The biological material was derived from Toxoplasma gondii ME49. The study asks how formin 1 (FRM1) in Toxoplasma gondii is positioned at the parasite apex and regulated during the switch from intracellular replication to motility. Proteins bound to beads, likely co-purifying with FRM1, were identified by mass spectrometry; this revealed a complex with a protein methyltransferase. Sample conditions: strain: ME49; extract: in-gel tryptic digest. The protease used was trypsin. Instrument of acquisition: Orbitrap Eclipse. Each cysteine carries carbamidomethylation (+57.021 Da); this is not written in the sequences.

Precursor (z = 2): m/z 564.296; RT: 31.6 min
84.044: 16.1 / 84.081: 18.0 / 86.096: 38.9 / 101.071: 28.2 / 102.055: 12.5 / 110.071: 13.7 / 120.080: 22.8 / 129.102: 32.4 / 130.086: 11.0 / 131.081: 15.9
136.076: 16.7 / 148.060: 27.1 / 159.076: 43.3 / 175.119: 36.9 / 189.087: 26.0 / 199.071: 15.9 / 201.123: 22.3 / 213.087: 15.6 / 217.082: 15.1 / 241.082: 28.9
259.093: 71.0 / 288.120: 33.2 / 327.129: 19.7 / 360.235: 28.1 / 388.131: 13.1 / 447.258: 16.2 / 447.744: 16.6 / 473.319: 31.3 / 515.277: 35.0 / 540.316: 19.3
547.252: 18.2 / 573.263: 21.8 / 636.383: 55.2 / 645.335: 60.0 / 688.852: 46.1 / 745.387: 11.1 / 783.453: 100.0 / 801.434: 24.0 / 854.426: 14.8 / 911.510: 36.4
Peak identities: 175.119 y1 +R, 360.235 y3 +GK, 473.319 y4 +L, 636.383 y5 +Y, 783.453 y6 +F, 911.510 y7 +Q, 217.082 b2 +DT, 447.744 y7-NH3++, 199.071 b2-H2O, 327.129 b3-H2O, 189.087 a2, 84.044 Q-NH3 immonium, 84.081 K-NH3 immonium, 86.096 L/I immonium, 101.071 Q immonium, 120.080 F immonium, 136.076 Y immonium
Peptide call: DTQFYLGKR
Posterior probability: 0.99
Competing matches: nothing close
PTMs: none; Calculated mass: 1126.5771 Da; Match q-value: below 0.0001; Source protein: Ribosomal protein RPL35A (RPL35A, A0A125YPQ7); Stretches of unproven order: D1-T2, G7-K8